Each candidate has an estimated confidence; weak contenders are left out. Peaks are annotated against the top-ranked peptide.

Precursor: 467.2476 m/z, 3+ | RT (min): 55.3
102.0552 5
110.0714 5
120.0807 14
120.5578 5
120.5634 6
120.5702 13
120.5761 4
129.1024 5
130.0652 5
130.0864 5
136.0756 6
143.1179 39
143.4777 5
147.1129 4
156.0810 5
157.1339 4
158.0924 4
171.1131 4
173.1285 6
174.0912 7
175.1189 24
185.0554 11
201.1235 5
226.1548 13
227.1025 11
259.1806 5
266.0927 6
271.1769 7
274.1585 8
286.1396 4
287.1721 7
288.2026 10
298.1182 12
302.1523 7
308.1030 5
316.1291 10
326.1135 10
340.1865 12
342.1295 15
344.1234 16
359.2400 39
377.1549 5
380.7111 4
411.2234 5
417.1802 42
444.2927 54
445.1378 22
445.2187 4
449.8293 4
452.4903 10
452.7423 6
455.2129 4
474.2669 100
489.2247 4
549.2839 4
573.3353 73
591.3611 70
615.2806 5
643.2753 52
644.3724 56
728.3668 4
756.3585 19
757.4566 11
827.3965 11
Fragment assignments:
175.1189: y1
288.2026: y2
359.2400: y3
474.2669: y4
573.3353: y5
287.1721: y5²⁺
644.3724: y6
757.4566: y7
171.1131: b1
302.1523: b2
417.1802: b3
643.2753: b5
756.3585: b6
827.3965: b7
158.0924: y1-NH3
271.1769: y2-NH3
143.1179: a1
274.1585: a2
615.2806: a5
728.3668: a6
227.1025: int. PE
286.1396: int. AVD
340.1865: int. PEL
342.1295: int. DPE
411.2234: int. PELA
455.2129: int. DPEL
102.0552: imm(E)
Shortlist: {"(+57.02)-LMDPELAVDALR": "very likely"}
Precursor error: +2.3 ppm | Explained intensity: 60% | Bonds covered: 10 of 11 | Source protein: Condensin complex subunit 1 (dpy-28, Q9U2M1) | Species: Caenorhabditis elegans | Order not shown by the fragments: P4-E5

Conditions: Material from Caenorhabditis elegans was analysed. Sample conditions: treatment: BS3 cross-linking; dose: 0.5 mM BS3; extract: in-gel trypsin digest of cross-linked bands. Proteins were digested with trypsin. Source instrument: Orbitrap Ascend.